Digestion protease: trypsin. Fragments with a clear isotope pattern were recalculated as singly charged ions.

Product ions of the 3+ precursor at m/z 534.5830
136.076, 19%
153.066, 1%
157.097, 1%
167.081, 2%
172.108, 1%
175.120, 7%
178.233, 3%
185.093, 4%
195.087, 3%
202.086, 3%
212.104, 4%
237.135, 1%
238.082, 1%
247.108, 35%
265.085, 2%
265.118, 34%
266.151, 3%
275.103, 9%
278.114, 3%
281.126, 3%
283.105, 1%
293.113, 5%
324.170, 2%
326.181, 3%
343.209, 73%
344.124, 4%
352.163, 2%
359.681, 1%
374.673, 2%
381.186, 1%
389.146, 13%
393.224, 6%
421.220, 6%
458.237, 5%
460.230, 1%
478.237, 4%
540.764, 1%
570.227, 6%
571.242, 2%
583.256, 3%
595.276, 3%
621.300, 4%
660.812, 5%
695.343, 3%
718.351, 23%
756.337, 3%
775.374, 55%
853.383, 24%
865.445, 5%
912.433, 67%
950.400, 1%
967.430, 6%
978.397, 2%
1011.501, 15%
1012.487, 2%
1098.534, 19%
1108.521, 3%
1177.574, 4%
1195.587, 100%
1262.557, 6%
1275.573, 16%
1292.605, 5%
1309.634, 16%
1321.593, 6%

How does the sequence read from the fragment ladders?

With a charge of 3+, the precursor at m/z 534.5830 amounts to 1600.727 Da as a neutral molecule.

y ladder from the C-terminus, baseline water + proton = 19.018:
y1 175.120: +156.102 = R
y3 343.209: +168.089 = a gap consistent with A + P
y4 458.237: +115.028 = D
y5 621.300: +163.063 = Y
y6 718.351: +97.051 = P
y7 775.374: +57.023 = G
y8 912.433: +137.059 = H
y9 1011.501: +99.068 = V
y10 1098.534: +87.033 = S
y11 1195.587: +97.053 = P
y12 1309.634: +114.047 = N
MH+ exceeds the last y ion by 292.10, corresponding to a gap consistent with E + Y

These singly charged ions give only part of the sequence: (292.10 Da)NPSVHGPYD(168.089 Da)R.

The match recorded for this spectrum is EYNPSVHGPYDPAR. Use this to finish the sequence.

The gap of 292.10 is EY, calculated 292.106.
The gap of 168.089 is PA, calculated 168.090.
The peptide's calculated mass is 1600.727 Da.

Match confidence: 99%
Identified fragments: 136.076 Imm-Y, 157.097 internal-PS-CO, 167.081 internal-PS-H2O, 172.108 y3++, 175.120 y1, 185.093 internal-PS, 195.087 internal-HG, 212.104 internal-NP, 237.135 internal-VH, 265.118 a2, 275.103 b2-H2O, 278.114 internal-YN, 293.113 b2, 324.170 internal-SVH, 326.181 y3-NH3, 343.209 y3, 359.681 y6++, 381.186 internal-SVHG, 389.146 b3-H2O, 421.220 internal-PSVH, 458.237 y4, 540.764 y10-H2O++, 621.300 y5, 718.351 y6, 775.374 y7, 912.433 y8, 1011.501 y9, 1098.534 y10, 1177.574 y11-H2O, 1195.587 y11, 1292.605 y12-NH3, 1309.634 y12